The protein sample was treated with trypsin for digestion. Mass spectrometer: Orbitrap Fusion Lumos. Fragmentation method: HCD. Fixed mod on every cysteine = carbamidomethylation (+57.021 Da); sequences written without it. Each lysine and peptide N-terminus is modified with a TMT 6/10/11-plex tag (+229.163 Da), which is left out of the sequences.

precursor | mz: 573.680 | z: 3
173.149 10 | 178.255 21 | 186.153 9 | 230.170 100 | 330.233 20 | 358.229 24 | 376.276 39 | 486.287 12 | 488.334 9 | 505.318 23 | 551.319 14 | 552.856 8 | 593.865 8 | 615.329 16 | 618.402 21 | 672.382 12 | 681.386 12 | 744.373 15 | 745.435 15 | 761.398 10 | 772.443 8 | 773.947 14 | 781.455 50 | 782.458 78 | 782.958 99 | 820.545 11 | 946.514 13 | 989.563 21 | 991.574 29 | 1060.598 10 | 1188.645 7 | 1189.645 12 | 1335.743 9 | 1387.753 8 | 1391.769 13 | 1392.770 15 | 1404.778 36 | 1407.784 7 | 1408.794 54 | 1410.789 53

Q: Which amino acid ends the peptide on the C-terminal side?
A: K, lysine.

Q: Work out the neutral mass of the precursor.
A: 1718.018 Da, which is the difference m/z − 1.00728 multiplied by 3.

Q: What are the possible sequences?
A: QQEEKIEK
ID confidence: almost certain, 99%

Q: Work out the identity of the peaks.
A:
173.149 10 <unassigned> | 178.255 21 <unassigned> | 186.153 9 <unassigned> | 230.170 100 <cleaved tag> | 330.233 20 <a1> | 358.229 24 <b1> | 376.276 39 <y1> | 486.287 12 <b2> | 488.334 9 <y4++> | 505.318 23 <y2> | 551.319 14 <b5++> | 552.856 8 <y5++> | 593.865 8 <unassigned> | 615.329 16 <b3> | 618.402 21 <y3> | 672.382 12 <b7++> | 681.386 12 <unassigned> | 744.373 15 <b4> | 745.435 15 <unassigned> | 761.398 10 <unassigned> | 772.443 8 <unassigned> | 773.947 14 <unassigned> | 781.455 50 <unassigned> | 782.458 78 <unassigned> | 782.958 99 <unassigned> | 820.545 11 <unassigned> | 946.514 13 <unassigned> | 989.563 21 <unassigned> | 991.574 29 <unassigned> | 1060.598 10 <unassigned> | 1188.645 7 <unassigned> | 1189.645 12 <unassigned> | 1335.743 9 <unassigned> | 1387.753 8 <unassigned> | 1391.769 13 <unassigned> | 1392.770 15 <unassigned> | 1404.778 36 <unassigned> | 1407.784 7 <unassigned> | 1408.794 54 <unassigned> | 1410.789 53 <unassigned>

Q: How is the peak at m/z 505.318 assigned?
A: The ion observed at m/z 505.318 is y2. It represents the last 2 residues (EK), charge 1+.